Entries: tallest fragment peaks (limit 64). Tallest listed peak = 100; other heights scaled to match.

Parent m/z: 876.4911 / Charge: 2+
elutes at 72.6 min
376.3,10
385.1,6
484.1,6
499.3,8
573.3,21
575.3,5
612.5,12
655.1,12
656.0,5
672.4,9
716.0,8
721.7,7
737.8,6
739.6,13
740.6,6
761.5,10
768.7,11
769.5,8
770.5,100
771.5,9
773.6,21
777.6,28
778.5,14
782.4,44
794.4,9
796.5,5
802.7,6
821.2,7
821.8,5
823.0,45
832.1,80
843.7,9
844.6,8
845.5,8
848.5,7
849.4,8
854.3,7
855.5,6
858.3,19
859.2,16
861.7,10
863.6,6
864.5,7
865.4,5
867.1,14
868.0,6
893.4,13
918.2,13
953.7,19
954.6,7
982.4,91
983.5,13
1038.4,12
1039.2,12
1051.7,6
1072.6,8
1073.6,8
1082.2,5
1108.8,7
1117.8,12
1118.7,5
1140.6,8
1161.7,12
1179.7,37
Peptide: (tmt)-GIVLGTPPSQPSEAVA
Certainty: moderate
Not ruled out: none in contention
Measured neutral mass: 1750.968 Da
Explained peaks: 770.5 [b6] | 982.4 [y10] | 1179.7 [b10] | 573.3 [y6] | 983.5 [y10 isotope] | 1161.7 [b10-H2O] | 612.5 [b4] | 771.5 [b6 isotope] | 1140.6 [y12] | 499.3 [b3] | 1051.7 [b9]

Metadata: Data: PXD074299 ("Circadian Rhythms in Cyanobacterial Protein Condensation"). The sample analysed here came from Synechococcus elongatus PCC 7942 = FACHB-805. Recorded for this sample: strain: PCC 7942; time: dawn; extract: soluble supernatant fraction. The enzyme used for digestion was trypsin. Which instrument and fragmentation? Orbitrap Fusion Lumos and CID. Low-resolution MS/MS; allow 0.5 m/z on fragment masses.